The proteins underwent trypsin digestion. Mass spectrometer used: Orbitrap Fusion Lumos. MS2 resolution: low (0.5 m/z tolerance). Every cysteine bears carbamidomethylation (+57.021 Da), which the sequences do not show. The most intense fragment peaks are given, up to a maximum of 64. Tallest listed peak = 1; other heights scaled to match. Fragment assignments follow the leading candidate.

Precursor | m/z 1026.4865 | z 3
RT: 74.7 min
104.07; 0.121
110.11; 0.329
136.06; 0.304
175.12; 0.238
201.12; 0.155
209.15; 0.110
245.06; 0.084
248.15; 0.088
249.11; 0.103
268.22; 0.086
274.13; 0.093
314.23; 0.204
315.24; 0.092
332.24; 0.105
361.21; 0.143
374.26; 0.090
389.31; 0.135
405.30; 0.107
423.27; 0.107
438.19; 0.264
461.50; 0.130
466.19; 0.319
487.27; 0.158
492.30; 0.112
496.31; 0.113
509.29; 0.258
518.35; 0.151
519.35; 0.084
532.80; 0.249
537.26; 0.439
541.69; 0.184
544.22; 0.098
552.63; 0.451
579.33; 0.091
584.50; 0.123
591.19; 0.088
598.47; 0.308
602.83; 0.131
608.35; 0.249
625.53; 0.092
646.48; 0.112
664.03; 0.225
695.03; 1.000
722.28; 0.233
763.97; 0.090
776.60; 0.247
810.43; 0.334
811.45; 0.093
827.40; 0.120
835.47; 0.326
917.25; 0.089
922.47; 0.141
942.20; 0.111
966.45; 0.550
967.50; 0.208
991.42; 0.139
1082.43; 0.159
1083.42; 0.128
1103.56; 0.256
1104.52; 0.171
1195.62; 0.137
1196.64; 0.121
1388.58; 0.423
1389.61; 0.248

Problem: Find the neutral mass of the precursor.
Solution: Subtract 1.00728 from the m/z and multiply the result by 3: 3076.438 Da.

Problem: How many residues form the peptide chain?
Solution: 27 residues long.

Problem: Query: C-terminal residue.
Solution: R, that is, arginine.

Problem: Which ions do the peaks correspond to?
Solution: {"175.12": "y1 +R", "389.31": "y3 +TI", "518.35": "y4 +E", "810.43": "y6 +YE", "966.45": "y8 +GV", "1103.56": "y9 +H", "552.63": "y9 2+", "602.83": "y10 2+ +T", "646.48": "y11 2+ +S", "1388.58": "y12 +P", "695.03": "y12 2+", "776.60": "y13 2+ +Y", "827.40": "y14 2+ +T", "942.20": "y16 2+ +MV", "917.25": "y24 3+", "201.12": "b2 +AE", "466.19": "b4 +QH", "537.26": "b5 +A", "608.35": "b6 +A", "722.28": "b7 +N", "835.47": "b8 +L", "922.47": "b9 +S", "1082.43": "b10 +C", "541.69": "b10 2+", "1195.62": "b11 +I", "598.47": "b11 2+", "664.03": "b12 2+ +M", "763.97": "b14 2+ +VT", "591.19": "b6-NH3", "438.19": "a4", "509.29": "a5", "104.07": "imm. M", "110.11": "imm. H", "136.06": "imm. Y", "811.45": "y6 iso1", "967.50": "y8 iso1", "1083.42": "b10 iso1", "1104.52": "y9 iso1", "1196.64": "b11 iso1", "1389.61": "y12 iso1"}

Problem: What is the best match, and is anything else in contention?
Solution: {"AEQHAANLSCIMVTYPSTHGVYEETIR": "99%"}